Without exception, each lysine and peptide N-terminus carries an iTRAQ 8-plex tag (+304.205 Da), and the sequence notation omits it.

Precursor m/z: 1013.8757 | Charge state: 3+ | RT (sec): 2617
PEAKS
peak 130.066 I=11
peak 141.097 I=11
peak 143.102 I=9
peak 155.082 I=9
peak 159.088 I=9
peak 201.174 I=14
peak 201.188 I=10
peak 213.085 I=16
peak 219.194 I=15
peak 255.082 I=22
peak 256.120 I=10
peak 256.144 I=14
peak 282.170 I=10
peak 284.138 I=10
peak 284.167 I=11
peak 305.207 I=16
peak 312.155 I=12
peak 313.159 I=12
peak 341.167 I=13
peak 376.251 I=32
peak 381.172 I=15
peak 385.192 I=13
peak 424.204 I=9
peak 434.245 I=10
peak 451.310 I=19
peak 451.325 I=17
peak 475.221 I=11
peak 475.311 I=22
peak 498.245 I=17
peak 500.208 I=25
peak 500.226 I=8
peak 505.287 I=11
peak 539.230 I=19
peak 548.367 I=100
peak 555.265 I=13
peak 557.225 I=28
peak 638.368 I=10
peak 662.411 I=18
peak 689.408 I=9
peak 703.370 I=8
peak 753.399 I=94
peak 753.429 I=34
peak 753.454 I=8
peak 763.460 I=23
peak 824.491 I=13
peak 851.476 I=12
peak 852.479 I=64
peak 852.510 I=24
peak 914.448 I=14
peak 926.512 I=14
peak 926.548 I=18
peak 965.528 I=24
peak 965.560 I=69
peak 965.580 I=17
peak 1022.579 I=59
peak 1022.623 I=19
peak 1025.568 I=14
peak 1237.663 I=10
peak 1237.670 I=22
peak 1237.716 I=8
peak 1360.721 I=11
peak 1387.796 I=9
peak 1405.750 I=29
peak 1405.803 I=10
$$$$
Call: AVYDVIGPWTDIPAPDVYTNPK
Chance of being right: 99%
Could also be: n/a
Modifications: only the fixed ones; Molecular formula: C128[13C]14H215N31[15N]2O40; Calculated mass: 3038.6214 Da; Precursor mass error: -5.3 ppm; From protein: Glutamate dehydrogenase (TEU_05665, A0A097QTR2); Order taken from the database: Y3-D4, P8-I12, P13-A14, P15-V17
What each peak is:
m/z 155.082: internal GP
m/z 213.085: internal PD
m/z 256.144: internal PW-CO
m/z 284.138: internal PW
m/z 312.155: internal PDV
m/z 376.251: b1
m/z 381.172: internal PAPD
m/z 451.325: y1
m/z 475.221: internal PDVY
m/z 475.311: b2
m/z 548.367: y2
m/z 662.411: y3
m/z 753.399: b4
m/z 763.460: y4
m/z 852.479: b5
m/z 926.512: y5
m/z 965.560: b6
m/z 1022.579: b7
m/z 1237.670: y8
m/z 1405.750: y10

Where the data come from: Organism of origin: Thermococcus eurythermalis. Sample details: strain: A501; material: cells; medium: Thermococcales rich medium; genome: CP008887-CP008888. Proteins were subjected to digestion with trypsin. Acquisition was done on TripleTOF 5600.